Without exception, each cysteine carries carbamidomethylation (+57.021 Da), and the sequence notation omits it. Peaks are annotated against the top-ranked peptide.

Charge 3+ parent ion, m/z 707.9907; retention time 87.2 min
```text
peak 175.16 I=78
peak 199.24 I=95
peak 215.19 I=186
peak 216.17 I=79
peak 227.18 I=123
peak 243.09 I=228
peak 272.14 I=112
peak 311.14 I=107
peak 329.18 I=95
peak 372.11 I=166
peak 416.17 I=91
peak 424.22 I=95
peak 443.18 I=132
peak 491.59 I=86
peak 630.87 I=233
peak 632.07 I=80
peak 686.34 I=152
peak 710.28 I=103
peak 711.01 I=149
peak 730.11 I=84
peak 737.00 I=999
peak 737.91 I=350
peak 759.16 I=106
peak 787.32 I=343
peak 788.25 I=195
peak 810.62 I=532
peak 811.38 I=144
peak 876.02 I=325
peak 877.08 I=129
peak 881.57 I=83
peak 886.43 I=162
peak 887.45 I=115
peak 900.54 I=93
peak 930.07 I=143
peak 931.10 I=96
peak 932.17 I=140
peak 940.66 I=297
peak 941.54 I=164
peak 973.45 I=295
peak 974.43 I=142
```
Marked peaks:
175.16,y1
215.19,a2
243.09,b2
372.11,b3
416.17,y4
630.87,y11^2
737.00,y13^2
787.32,b13-H2O^2
810.62,y14^2
876.02,y15^2
930.07,b16-H2O^2
940.66,y16^2
973.45,b8-H2O
Proposed peptide: LEEMFPDEMDTPRDVAAR (confidence 90%)
PTMs: none; Elemental formula: C89H140N24O32S2; Monoisotopic mass: 2120.9507 Da; Error: -0.2 ppm; Bond coverage: 7 of 17; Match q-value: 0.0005; Order not fixed by the main ion series: L1-E2, P6-D7, E8-D14, V15-A17

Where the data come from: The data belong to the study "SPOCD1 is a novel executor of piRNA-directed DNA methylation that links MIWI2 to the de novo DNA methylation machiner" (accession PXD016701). Organism(s): Mus musculus. Recorded for this sample: material: foetal testis; time: embryonic day 16.5; genotype: Spocd1 HA-tagged (Spocd1HA/+); treatment: benzonase; extract: anti-HA immunoprecipitation. Proteins were cut into peptides with trypsin. Instrument: Orbitrap Fusion Lumos (fragmentation by HCD). Low-resolution MS/MS; allow 0.5 m/z on fragment masses.